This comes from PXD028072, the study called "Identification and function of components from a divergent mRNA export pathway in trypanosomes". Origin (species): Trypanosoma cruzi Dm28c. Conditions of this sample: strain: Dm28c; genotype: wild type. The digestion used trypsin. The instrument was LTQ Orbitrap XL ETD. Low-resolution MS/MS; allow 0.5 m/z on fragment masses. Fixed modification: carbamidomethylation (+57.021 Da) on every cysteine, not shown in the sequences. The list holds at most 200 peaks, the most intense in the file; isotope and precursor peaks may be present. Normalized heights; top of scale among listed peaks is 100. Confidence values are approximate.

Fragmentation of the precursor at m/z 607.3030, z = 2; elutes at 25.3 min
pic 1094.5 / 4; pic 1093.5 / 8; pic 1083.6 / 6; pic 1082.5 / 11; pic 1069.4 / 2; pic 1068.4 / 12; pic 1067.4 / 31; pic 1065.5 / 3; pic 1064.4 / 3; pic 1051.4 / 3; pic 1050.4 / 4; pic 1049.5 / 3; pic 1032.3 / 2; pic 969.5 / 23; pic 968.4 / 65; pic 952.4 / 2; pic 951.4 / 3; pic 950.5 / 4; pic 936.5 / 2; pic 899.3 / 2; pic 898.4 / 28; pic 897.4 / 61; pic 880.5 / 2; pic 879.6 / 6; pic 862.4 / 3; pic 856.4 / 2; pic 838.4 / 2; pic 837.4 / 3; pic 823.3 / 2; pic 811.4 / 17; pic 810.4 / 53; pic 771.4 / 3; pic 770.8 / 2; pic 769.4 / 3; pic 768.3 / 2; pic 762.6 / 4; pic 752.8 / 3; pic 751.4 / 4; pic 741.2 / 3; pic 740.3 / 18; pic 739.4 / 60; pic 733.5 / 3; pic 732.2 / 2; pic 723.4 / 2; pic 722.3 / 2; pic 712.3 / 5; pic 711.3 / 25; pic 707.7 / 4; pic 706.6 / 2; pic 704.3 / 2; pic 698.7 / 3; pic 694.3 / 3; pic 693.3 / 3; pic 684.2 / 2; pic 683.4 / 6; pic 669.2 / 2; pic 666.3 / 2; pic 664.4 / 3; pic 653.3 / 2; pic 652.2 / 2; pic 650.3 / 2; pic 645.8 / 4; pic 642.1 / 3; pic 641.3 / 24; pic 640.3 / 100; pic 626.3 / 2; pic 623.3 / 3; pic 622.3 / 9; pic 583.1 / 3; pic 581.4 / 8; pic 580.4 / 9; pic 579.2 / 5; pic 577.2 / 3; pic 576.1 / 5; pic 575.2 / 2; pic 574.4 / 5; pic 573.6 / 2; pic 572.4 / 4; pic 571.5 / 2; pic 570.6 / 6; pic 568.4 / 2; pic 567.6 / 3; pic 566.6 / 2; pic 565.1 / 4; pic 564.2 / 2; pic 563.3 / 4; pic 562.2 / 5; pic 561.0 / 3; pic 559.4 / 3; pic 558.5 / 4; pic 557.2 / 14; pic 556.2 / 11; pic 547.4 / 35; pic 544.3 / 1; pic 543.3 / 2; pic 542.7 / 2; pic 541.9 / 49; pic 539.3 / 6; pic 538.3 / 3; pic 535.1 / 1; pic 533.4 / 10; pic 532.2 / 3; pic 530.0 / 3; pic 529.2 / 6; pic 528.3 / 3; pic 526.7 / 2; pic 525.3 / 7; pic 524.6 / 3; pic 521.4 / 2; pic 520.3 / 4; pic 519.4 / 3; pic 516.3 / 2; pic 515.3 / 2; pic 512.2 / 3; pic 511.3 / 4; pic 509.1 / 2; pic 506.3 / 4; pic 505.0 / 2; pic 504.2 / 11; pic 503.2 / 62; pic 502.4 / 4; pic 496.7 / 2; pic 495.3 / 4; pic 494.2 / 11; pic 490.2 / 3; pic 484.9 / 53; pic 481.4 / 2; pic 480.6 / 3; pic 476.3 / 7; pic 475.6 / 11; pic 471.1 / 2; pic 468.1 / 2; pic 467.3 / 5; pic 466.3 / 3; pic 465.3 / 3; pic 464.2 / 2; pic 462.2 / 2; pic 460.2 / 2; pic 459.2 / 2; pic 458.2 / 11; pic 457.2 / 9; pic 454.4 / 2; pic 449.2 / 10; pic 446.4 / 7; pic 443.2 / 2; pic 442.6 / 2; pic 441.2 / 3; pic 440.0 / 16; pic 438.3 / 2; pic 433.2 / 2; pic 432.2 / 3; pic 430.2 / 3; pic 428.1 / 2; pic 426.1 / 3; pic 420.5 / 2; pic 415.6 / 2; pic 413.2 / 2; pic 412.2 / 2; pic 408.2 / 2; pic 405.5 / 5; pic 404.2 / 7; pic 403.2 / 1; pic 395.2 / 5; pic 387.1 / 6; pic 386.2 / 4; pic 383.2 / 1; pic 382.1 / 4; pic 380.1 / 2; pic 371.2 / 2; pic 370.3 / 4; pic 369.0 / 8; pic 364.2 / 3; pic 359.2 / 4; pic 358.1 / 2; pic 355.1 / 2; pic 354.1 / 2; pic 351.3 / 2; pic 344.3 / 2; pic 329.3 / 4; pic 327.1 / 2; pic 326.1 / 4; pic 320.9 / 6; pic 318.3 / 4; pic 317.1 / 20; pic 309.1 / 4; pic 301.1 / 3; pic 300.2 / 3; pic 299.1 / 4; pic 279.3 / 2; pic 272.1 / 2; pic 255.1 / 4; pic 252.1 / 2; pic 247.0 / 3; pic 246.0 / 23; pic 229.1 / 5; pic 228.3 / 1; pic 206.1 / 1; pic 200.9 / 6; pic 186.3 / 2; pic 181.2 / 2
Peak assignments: 503.2 y5, 640.3 y6, 739.4 y7, 810.4 y8, 897.4 y9, 1082.5 y11, 541.9 y11^2, 246.0 b2, 404.2 b4, 711.3 b7, 768.3 b8, 1067.4 b11, 622.3 y6-18, 1064.4 y11-18, 387.1 b4-17, 457.2 b5-18, 458.2 b5-17, 556.2 b6-18, 557.2 b6-17, 694.3 b7-17, 1050.4 b11-17, 317.1 b3 or y3, 449.2 y9^2 or b9^2, 484.9 y10^2 or b10^2, 968.4 y10 or b10, 459.2 b5-17 isotope, 504.2 y5 isotope, 641.3 y6 isotope, 712.3 b7 isotope, 740.3 y7 isotope, 811.4 y8 isotope, 898.4 y9 isotope, 1051.4 b11-17 isotope, 1068.4 b11 isotope, 1083.6 y11 isotope
Match: MNASAVHGEAVK
Chance of being right: 99%
Modified residues: none
Calculated mass: 1212.5921 Da
Error: -0.5 ppm
Explained intensity: 58%
Cleavages seen: 9 of 11
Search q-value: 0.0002
Protein match: C2 domain-containing protein (TCDM_11424, V5B4V3)
Protein's organism: Trypanosoma cruzi
Observed mass: 1212.591 Da
Stretches of unproven order: E9-V11